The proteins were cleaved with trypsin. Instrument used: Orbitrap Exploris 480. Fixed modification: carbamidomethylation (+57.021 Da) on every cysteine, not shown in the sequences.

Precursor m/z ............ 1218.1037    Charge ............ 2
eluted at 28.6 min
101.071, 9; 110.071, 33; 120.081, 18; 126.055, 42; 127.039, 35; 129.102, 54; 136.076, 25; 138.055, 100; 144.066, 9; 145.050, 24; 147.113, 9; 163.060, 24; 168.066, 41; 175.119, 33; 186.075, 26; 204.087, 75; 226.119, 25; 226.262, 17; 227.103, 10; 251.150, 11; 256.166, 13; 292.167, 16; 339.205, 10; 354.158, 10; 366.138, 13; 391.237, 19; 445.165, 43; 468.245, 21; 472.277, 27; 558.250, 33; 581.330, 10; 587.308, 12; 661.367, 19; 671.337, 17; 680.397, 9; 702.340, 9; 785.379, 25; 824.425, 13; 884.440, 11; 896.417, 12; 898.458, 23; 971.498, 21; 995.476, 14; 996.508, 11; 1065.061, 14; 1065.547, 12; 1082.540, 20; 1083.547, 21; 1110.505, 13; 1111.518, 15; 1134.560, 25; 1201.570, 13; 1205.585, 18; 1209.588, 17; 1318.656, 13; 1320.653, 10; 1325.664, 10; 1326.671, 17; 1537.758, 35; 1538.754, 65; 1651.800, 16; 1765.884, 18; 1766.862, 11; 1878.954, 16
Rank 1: FCHLLNLPDKDYCFPNILR, probability 0.90
Modifications: only the fixed ones
Formula: C111H167N29O29S2
Calculated monoisotopic mass: 2434.1926 Da
Share of listed intensity explained: 29%
Bonds covered: 8 of 18
Order taken from the database: F1-H3, P8-D9, K10-D11, Y12-L18
Assigned peaks:
- y12 isotope, 1538.754
- b3, 445.165
- y12, 1537.758
- H immonium, 110.071
- b4, 558.250
- y1, 175.119
- b6, 785.379
- Y immonium, 136.076
- b7, 898.458
- y8 isotope, 1083.547
- y8, 1082.540
- F immonium, 120.081
- b5, 671.337
- precursor-NH3++, 1209.588
- y10, 1325.664